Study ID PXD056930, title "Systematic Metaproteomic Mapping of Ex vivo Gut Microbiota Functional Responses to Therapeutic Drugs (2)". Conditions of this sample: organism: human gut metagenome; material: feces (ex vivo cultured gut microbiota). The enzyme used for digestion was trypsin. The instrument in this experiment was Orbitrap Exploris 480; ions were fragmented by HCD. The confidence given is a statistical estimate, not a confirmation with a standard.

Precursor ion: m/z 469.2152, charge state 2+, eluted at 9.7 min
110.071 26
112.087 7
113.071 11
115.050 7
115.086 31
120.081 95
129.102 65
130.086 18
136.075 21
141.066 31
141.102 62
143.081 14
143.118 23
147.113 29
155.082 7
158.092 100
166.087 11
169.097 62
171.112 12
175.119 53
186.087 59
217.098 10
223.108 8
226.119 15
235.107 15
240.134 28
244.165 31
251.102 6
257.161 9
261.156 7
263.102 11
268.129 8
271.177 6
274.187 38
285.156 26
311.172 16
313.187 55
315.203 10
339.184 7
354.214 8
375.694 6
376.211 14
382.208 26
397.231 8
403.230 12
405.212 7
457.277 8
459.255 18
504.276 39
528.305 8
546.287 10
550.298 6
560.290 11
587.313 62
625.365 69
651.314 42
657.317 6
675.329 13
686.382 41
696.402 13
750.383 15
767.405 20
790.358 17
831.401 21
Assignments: y1 = 147.11, y2 = 261.16, y4 = 459.26, y5 = 546.29, y6 = 675.33, y7 = 790.36, b2 = 263.10, y1-H2O = 129.10, y1-NH3 = 130.09, y6-H2O = 657.32, a2 = 235.11, imm F = 120.08
Sequence: FDESPTNK, 0.99
Mods: none
Theoretical neutral mass: 936.4189 Da
Precursor error: -3.2 ppm
Backbone bonds with an ion: 6 of 7
Precursor neutral mass: 936.416 Da
Another precursor seems to contribute: AAPAPAAAAPK (2+), giving b2 = 143.08, b3 = 240.13, y2 = 244.17, b4 = 311.17, y3 = 315.20, y5 = 457.28, b7 = 550.30, y7 = 625.37, y8 = 696.40